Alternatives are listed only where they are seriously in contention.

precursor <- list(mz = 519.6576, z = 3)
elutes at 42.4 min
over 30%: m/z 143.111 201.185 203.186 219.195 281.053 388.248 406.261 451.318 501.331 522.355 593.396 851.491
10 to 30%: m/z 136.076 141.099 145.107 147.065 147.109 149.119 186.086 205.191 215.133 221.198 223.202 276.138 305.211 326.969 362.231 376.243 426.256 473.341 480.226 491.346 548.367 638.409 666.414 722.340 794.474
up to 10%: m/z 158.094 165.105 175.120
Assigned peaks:
y1 +K(+304.21)	451.318
y2 +A	522.355
y3 +A	593.396
b1 +(+304.21)-T	406.261
b3 +IF	666.414
b4 +Q	794.474
b5 +G	851.491
b2-H2O	501.331
a2	491.346
QG internal	186.086
cleaved tag	305.211
Peptide candidates:
1. (+304.21)-TIFQGIAAK(+304.21) (almost certain, 99%)
Modified residues: an iTRAQ 8-plex tag on the N-terminus and an iTRAQ 8-plex tag on K9; Elemental formula: C58[13C]14H121N17[15N]2O18; Monoisotopic mass: 1555.9547 Da; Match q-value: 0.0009; From protein: 6-phosphogluconate dehydrogenase, decarboxylating (PGD, P52209); Position in protein: 155-163; Stretches of unproven order: I2-F3

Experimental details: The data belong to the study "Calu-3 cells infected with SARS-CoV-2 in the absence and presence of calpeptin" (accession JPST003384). The material is from Homo sapiens. Recorded for this sample: strain: Calu-3; material: cells. Proteins were proteolysed with trypsin. Instrument: TripleTOF 5600.